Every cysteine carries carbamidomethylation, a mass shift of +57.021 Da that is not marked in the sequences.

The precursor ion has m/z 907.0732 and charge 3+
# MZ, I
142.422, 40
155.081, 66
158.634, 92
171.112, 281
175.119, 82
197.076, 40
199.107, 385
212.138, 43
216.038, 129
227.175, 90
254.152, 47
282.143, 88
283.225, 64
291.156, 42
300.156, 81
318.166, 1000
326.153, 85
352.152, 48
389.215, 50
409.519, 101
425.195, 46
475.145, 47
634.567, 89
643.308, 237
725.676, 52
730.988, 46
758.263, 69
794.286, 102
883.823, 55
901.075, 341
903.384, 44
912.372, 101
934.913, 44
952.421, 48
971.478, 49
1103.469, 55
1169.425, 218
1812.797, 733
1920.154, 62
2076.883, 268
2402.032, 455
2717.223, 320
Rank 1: GPVPAATNGCTGDANGHLQEEPPMPTT
Conf.: tentative
Peaks accounted for: [(318.166, "y3"), (2402.032, "b24"), (901.075, "precursor-H2O³⁺"), (2076.883, "b21"), (643.308, "y6"), (326.153, "internal PPM"), (300.156, "y3-H2O"), (155.081, "b2"), (254.152, "b3")]

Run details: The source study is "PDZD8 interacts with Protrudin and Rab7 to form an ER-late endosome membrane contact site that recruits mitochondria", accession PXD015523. The sample is from Homo sapiens. Conditions of this sample: strain: HCT116; material: cells; treatment: DSP crosslinking; extract: immunoprecipitation, on-bead tryptic digest. Protease: trypsin. Mass spectrometer: Q Exactive Plus. Fragments with a clear isotope pattern were recalculated as singly charged ions.